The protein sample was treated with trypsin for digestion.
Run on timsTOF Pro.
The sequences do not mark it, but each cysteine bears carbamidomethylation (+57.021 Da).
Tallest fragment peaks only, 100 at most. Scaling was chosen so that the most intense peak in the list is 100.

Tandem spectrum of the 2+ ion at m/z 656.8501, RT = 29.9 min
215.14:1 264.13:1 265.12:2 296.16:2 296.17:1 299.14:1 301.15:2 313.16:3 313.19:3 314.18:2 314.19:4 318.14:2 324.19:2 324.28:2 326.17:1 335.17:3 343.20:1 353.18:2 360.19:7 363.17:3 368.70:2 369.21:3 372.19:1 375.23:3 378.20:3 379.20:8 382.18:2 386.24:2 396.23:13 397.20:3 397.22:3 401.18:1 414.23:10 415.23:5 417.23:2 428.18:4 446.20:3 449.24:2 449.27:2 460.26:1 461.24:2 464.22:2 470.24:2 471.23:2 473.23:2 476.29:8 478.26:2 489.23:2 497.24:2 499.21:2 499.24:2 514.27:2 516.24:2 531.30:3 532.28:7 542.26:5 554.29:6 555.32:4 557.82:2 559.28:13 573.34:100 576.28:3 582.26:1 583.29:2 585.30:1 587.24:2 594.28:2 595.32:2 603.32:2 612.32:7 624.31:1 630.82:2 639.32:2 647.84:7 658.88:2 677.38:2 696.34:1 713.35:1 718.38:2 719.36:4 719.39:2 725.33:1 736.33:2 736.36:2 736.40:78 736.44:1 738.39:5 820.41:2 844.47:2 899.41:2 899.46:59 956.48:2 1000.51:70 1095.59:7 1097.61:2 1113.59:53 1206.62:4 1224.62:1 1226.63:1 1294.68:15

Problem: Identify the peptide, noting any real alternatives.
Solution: AQLTYYPTVTR
Confidence: very strong, 99%

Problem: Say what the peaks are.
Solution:
573.34,y5
736.40,y6
1000.51,y8
899.46,y7
1113.59,y9
396.23,b4-H2O
559.28,b5-H2O
414.23,b4
476.29,y4
360.19,y6-NH3++
612.32,y10-H2O++
647.84,parent-H2O++
1095.59,y9-H2O
555.32,y5-H2O
428.18,int TYY
313.19,b3
378.20,int LTY
375.23,y3
397.20,b4-NH3
296.16,b3-NH3
368.70,y6++
265.12,int TY
215.14,int LT
1224.62,y10-NH3
343.20,int QLT

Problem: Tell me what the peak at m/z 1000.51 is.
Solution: m/z: 1000.51 | Ion: y8 | Description: the last 8 residues (TYYPTVTR), charge 1+